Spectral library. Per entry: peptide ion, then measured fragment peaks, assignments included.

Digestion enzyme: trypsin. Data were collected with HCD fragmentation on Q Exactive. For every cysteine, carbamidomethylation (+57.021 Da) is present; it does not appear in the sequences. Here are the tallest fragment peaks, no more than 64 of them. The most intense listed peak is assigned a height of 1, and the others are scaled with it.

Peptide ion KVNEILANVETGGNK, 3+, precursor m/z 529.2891
129.103/1.000 <y1-H2O> | 120.081/0.711 | 862.462/0.693 | 171.149/0.614 | 476.246/0.519 <y5> | 147.113/0.455 <y1>
605.291/0.424 <y6> | 749.382/0.421 | 130.087/0.383 <y1-NH3> | 169.134/0.361 | 201.124/0.357 | 229.118/0.357
199.145/0.350 | 584.342/0.340 <b5> | 375.199/0.307 <y4> | 402.236/0.301 | 697.425/0.285 <b6> | 175.119/0.283
826.513/0.278 | 568.323/0.245 | 217.137/0.235 | 173.128/0.223 | 226.119/0.213 | 215.139/0.201
471.258/0.196 <b4> | 136.076/0.196 | 357.177/0.193 <internal NEI> | 756.430/0.190 | 240.134/0.181 | 185.165/0.180
617.359/0.175 | 812.469/0.175 | 587.278/0.167 <y6-H2O> | 662.341/0.165 | 882.518/0.161 | 157.134/0.156
185.129/0.149 | 199.181/0.149 | 704.358/0.149 <y7> | 768.462/0.146 <b7> | 143.118/0.145 | 432.259/0.145
186.088/0.141 | 294.182/0.140 | 913.496/0.139 | 197.129/0.134 | 171.113/0.132 | 362.183/0.128
186.124/0.127 | 197.165/0.123 | 261.156/0.123 <y2> | 656.387/0.115 | 829.510/0.115 | 643.338/0.115
302.151/0.114 | 244.130/0.113 <y2-NH3> | 159.092/0.112 | 603.839/0.112 | 318.177/0.110 <y3> | 883.501/0.105
159.077/0.104 | 556.348/0.102 <a5> | 216.098/0.102 <internal TGG> | 561.304/0.101
How sure: 99%

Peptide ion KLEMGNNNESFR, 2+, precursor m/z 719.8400
129.103/1.000 | 1197.495/0.589 <y10> | 937.413/0.402 <y8> | 175.119/0.375 <y1> | 1068.436/0.367 | 178.054/0.275
1310.583/0.258 <y11> | 243.134/0.246 | 197.165/0.186 | 272.172/0.175 | 702.365/0.153 | 409.220/0.149 <y3>
476.265/0.137 | 147.113/0.135 | 701.374/0.124 | 375.177/0.116 | 1069.461/0.113 | 224.177/0.108 <b2-H2O>
1030.526/0.107 | 1180.500/0.099 | 353.218/0.090 <b3-H2O> | 296.134/0.087 | 220.715/0.086 | 136.076/0.081
328.198/0.079 | 301.103/0.077 | 215.139/0.075 | 273.119/0.073 | 130.086/0.069 | 443.992/0.065
225.161/0.065 <b2-NH3> | 193.711/0.065 | 215.118/0.064 | 485.262/0.063 | 401.899/0.061 | 269.128/0.057
How sure: 99%

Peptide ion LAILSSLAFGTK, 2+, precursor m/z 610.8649
185.128/1.000 <b2> | 233.095/0.830 | 810.435/0.793 <y8> | 923.519/0.680 <y9> | 129.102/0.673 <y1-H2O> | 157.133/0.664 <a2>
147.113/0.499 <y1> | 452.250/0.457 <y4> | 365.139/0.411 | 246.181/0.392 | 305.182/0.378 <y3> | 1036.595/0.373 <y10>
298.212/0.350 <b3> | 136.076/0.348 | 120.081/0.346 <immonium F> | 364.135/0.328 | 378.225/0.314 | 205.100/0.302
199.181/0.287 <internal IL-CO> | 523.286/0.278 <y5> | 130.086/0.263 <y1-NH3> | 169.097/0.250 | 723.401/0.242 <y7> | 355.069/0.235
366.132/0.226 | 377.221/0.219 | 253.191/0.206 | 225.123/0.204 | 157.098/0.187 | 201.124/0.176 <internal LS>
268.166/0.165 | 215.140/0.164 | 203.121/0.140 | 141.102/0.135 | 227.175/0.131 <internal IL> | 359.191/0.129 <internal SSLA>
230.150/0.125 <y2-H2O> | 235.091/0.124 | 183.149/0.121 | 197.128/0.117 | 175.119/0.112 | 636.368/0.111 <y6>
248.160/0.110 <y2> | 270.145/0.110 | 454.265/0.109 | 341.181/0.108 | 254.149/0.107 <internal SLA-H2O> | 173.128/0.106 <internal LS-CO>
143.118/0.103 | 792.422/0.101 <y8-H2O> | 285.008/0.094 | 367.234/0.093 | 243.133/0.092 | 272.161/0.084 <internal SLA>
234.144/0.079 | 287.173/0.079 <y3-H2O> | 781.445/0.076 | 905.508/0.073 <y9-H2O> | 226.119/0.073 | 1107.630/0.073 <y11>
219.112/0.070 <internal AF> | 239.094/0.068 | 300.155/0.068 | 464.205/0.067
How sure: 99%

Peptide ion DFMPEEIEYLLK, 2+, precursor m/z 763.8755
235.108/1.000 <a2> | 263.103/0.389 <b2> | 1133.607/0.324 <y9> | 120.081/0.256 <immonium F> | 356.145/0.191 <internal PEE> | 470.226/0.188
227.103/0.175 <internal PE> | 199.108/0.143 <internal PE-CO> | 147.113/0.130 <y1> | 371.155/0.127 | 907.509/0.125 <y7> | 583.313/0.125
598.274/0.123 <internal PEEIE> | 129.103/0.114 <y1-H2O> | 1036.561/0.112 <y8> | 136.076/0.107 <immonium Y> | 469.226/0.097 | 260.198/0.084 <y2>
761.332/0.081 <internal PEEIEY> | 536.344/0.079 <y4> | 226.118/0.078 | 874.418/0.076 | 130.086/0.075 <y1-NH3> | 567.311/0.074 <y9 2+>
665.389/0.072 <y5> | 406.198/0.066 <internal IEY> | 175.087/0.063 | 569.404/0.063 | 778.472/0.058 <y6> | 211.144/0.056
185.165/0.046 | 130.065/0.045 | 183.149/0.040 | 243.134/0.040 <internal EI> | 730.380/0.037 | 442.231/0.034
373.279/0.033 <y3> | 324.229/0.032 | 215.140/0.031 <internal EI-CO> | 372.172/0.031 | 217.099/0.029 | 213.087/0.029
519.280/0.029 <internal IEYL> | 197.128/0.029 | 441.236/0.028 | 263.129/0.028 | 157.134/0.027 | 277.154/0.027 <internal YL>
227.176/0.027 <internal LL> | 389.184/0.026 | 846.432/0.025 | 181.097/0.025 | 987.508/0.025 | 190.088/0.024
172.076/0.024 | 242.186/0.024 <y2-H2O> | 169.135/0.022 | 201.123/0.022 | 847.403/0.022 | 354.168/0.021
246.181/0.020 | 171.112/0.020 | 301.104/0.020 | 293.114/0.020 <internal EY>
How sure: 99%